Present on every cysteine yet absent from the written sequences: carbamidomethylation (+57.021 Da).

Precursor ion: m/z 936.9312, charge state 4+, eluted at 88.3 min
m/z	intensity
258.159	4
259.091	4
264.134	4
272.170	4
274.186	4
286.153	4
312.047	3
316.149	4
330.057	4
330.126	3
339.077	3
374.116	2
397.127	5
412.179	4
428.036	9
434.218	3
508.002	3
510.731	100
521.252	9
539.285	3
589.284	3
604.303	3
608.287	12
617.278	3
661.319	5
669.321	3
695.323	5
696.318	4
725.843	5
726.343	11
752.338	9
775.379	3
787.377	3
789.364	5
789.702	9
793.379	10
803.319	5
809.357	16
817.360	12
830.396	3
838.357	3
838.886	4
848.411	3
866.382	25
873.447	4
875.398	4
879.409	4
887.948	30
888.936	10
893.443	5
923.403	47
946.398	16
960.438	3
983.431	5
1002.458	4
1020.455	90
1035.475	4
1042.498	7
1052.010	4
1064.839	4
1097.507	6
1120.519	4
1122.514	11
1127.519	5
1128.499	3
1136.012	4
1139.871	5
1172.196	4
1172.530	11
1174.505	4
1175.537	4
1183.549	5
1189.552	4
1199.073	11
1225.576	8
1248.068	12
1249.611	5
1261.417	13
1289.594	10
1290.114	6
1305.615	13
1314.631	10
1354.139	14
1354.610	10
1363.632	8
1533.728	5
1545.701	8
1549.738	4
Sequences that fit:
- ETPQGELRPEVAEDEVPRS(ph)PVAEEPGGGGSSSSEAK	0.70
- ET(ph)PQGELRPEVAEDEVPRSPVAEEPGGGGSSSSEAK	0.20
The site of the modification is ambiguous.
Neutral mass: 3743.696 Da
Assigned peaks, taking the likeliest candidate:
  510.731 y12++
  1020.455 y12
  923.403 y11
  866.382 y10
  809.357 y9
  608.287 y6
  1172.530 y34+++ M+1
  1289.594 b23-H2O++
  1354.610 b24-NH3++
  752.338 y8
  521.252 y5
  1545.701 y17
  1225.576 b22-NH3++
  1249.611 b23-H3PO4++
  1533.728 b14-H2O
  695.323 y7
  983.431 y20++
  893.443 b8-H2O
  1120.519 b10-NH3
  412.179 PQGE internal
  259.091 EE internal
  1172.196 y34+++
  1189.552 b21-H2O++
  1002.458 y12-H2O
  960.438 b26+++
  434.218 y4
  617.278 PRS(ph)PV internal
  330.126 AEE internal
  374.116 EDE internal

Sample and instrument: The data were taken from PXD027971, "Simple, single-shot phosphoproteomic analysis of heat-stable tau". The study's record names Macaca mulatta and Rattus norvegicus. Recorded for this sample: material: dorsolateral prefrontal cortex; time: 25.3 years of age; age group: aged; extract: heat-stable fraction, TiO2 phosphopeptide enrichment. For digestion, trypsin was used. MS instrument: Q Exactive.